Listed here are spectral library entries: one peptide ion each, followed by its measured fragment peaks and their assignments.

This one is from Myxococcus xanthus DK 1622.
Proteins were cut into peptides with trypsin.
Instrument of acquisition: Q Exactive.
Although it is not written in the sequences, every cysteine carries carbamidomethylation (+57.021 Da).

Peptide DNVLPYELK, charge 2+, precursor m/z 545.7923
84.045 100 immonium E-H2O
84.081 178 immonium K-NH3
86.097 950 immonium L/I
87.056 57 immonium N
88.040 125 a1
102.055 106 immonium E
104.053 61
110.072 162
115.087 51
120.081 305
129.102 290 y1-H2O
130.087 72 y1-NH3
136.076 206 immonium Y
141.102 70
143.118 107
147.113 157 y1
155.081 43
159.113 87
169.133 63
171.113 68
173.129 95
175.119 313
183.149 96 int(LP-CO)
185.056 101
185.165 61
187.108 80
195.040 57
199.108 55
201.123 77
202.082 99 a2
211.144 72 int(LP)
212.067 102 b2-H2O
213.051 120 b2-NH3
217.134 67
227.102 86
230.077 999 b2
233.128 64 int(PY-CO)
244.165 201
260.197 96 y2
261.123 123 int(PY)
274.187 163
277.118 44
284.124 196
301.152 83 a3
329.145 221 b3
371.231 88 y3-H2O
389.241 71 y3
390.166 277 int(PYE)
397.208 68
433.243 52
471.748 96
475.255 45
503.248 119 int(LPYE)
552.303 45 y4
617.333 51
618.319 44
619.321 60
649.356 484 y5
677.324 58
716.396 95
762.441 215 y6
790.414 56
845.432 96
861.509 52 y7
P(correct): 0.99